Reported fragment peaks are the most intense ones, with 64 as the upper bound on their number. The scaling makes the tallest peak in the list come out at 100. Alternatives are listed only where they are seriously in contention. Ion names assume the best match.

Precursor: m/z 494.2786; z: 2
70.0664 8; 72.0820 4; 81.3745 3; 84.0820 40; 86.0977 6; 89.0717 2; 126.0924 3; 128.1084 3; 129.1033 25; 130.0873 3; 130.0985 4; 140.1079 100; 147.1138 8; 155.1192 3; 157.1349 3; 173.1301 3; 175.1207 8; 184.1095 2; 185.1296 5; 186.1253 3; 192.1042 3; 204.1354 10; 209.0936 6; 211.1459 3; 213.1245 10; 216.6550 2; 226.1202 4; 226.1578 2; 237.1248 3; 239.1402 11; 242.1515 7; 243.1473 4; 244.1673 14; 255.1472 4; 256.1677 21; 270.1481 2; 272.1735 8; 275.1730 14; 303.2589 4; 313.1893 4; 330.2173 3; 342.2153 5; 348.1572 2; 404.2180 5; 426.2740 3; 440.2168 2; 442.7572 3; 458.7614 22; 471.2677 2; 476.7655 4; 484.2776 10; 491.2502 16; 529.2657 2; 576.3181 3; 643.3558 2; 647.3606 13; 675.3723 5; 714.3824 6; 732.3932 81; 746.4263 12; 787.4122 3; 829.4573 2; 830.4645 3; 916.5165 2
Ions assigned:
147.11: y1
204.14: y2
275.17: y3
404.22: y4
491.25: y5
675.37: y6
732.39: y7
916.52: y8
458.76: y8++
256.17: b2
313.19: b3
129.10: y1-H2O
130.09: y1-NH3
186.13: y2-H2O
237.12: y5-H2O++
714.38: y7-H2O
239.14: b2-NH3
426.27: K(prop)GK(prop) internal
84.08: imm. K-NH3
Candidate: AK(prop)GK(prop)SEAGK
Estimated confidence: 90%
Runners-up: none found
Mods: propionylation on K2 and propionylation on K4
Calculated monoisotopic mass: 986.5397 Da
Mass error: +3.0 ppm
Matched intensity: 48%
Observed mass: 986.543 Da

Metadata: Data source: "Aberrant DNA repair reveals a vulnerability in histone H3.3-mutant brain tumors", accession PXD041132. Biological source: Homo sapiens. The study asks how pediatric glioma histone H3.3 mutations (K27M, G34R, G34V) affect histone modifications alongside aberrant DNA repair. U2OS cells expressing SNAP-tagged wild-type or mutant H3.3 were extracted, and histone bands were profiled for post-translational modifications by label-free LC-MS/MS, with solvent blanks included. The peptides come from proteins digested with trypsin. The fragmentation method was HCD, and the measurements were made on Q Exactive HF.